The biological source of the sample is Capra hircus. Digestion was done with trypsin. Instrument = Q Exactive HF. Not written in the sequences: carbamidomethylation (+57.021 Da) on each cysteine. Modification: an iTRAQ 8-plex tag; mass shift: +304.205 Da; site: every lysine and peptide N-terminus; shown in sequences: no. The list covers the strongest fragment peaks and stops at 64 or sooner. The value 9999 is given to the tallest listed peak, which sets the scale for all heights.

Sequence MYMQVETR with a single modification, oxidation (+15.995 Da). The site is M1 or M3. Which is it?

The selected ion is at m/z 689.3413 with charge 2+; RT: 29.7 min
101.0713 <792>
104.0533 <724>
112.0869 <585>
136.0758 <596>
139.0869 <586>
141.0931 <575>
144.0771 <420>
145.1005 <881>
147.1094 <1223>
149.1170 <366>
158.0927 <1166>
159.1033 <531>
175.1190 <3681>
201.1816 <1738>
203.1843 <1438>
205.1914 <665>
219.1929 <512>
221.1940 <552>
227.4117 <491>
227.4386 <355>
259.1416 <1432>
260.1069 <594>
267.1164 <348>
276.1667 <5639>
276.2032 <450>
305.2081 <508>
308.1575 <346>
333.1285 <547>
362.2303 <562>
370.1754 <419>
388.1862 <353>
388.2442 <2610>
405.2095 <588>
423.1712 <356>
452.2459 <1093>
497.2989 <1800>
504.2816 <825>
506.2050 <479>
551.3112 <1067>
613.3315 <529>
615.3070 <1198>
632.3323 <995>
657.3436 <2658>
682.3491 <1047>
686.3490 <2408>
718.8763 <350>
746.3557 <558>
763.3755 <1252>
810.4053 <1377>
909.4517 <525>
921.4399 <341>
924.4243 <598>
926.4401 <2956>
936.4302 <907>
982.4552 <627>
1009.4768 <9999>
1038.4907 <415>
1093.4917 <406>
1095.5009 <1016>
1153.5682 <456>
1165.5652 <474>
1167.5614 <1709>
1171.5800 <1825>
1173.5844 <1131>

The position is M1, as in M[+15.9949]YMQVETR. Agreement with b1 at 452.2459, y6 at 763.3755 and y7 at 926.4401 is found for M1 but not for M3.

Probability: 0.99
Peak identities: 175.1190: y1 +R | 276.1667: y2 +T | 405.2095: y3 +E | 504.2816: y4 +V | 632.3323: y5 +Q | 763.3755: y6 +M | 926.4401: y7 +Y | 452.2459: b1 +M[+15.9949] | 615.3070: b2 +Y | 746.3557: b3 +M | 158.0927: y1-NH3 | 259.1416: y2-NH3 | 388.1862: y3-NH3 | 308.1575: y5-NH3++ | 551.3112: b2-CH4SO | 682.3491: b3-CH4SO | 657.3436: precursor-CH4SO++ | 423.1712: int YMQ | 101.0713: imm(Q) | 104.0533: imm(M) | 112.0869: imm(R-NH3) | 136.0758: imm(Y)